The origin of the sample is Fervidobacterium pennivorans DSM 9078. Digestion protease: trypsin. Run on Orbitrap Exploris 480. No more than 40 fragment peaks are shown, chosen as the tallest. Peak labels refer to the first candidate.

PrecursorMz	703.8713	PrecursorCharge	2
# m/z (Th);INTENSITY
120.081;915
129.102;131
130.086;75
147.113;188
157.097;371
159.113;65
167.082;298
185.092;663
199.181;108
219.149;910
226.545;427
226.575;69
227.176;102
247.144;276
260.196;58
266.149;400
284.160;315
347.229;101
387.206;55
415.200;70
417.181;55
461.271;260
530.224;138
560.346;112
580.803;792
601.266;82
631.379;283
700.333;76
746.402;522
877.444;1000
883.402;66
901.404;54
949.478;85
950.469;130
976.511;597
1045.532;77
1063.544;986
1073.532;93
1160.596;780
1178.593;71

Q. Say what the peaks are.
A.
* 147.113 = y1 +K
* 260.196 = y2 +I
* 347.229 = y3 +S
* 461.271 = y4 +N
* 560.346 = y5 +V
* 631.379 = y6 +A
* 746.402 = y7 +D
* 877.444 = y8 +M
* 976.511 = y9 +V
* 1063.544 = y10 +S
* 1160.596 = y11 +P
* 580.803 = y11++
* 247.144 = b2 +VF
* 129.102 = y1-H2O
* 130.086 = y1-NH3
* 1045.532 = y10-H2O
* 219.149 = a2
* 157.097 = internal-PS-CO
* 167.082 = internal-PS-H2O
* 185.092 = internal-PS
* 266.149 = internal-PSV-H2O
* 284.160 = internal-PSV
* 415.200 = internal-PSVM
* 417.181 = internal-VMDA
* 530.224 = internal-PSVMD
* 601.266 = internal-PSVMDA
* 120.081 = immonium F

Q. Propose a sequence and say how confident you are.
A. {"VFPSVMDAVNSIK": "99%"}

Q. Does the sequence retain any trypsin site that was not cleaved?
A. No missed cleavages.

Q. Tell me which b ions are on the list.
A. b2.

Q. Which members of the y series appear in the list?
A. y1, y2, y3, y4, y5, y6, y7, y8, y9, y10 and y11.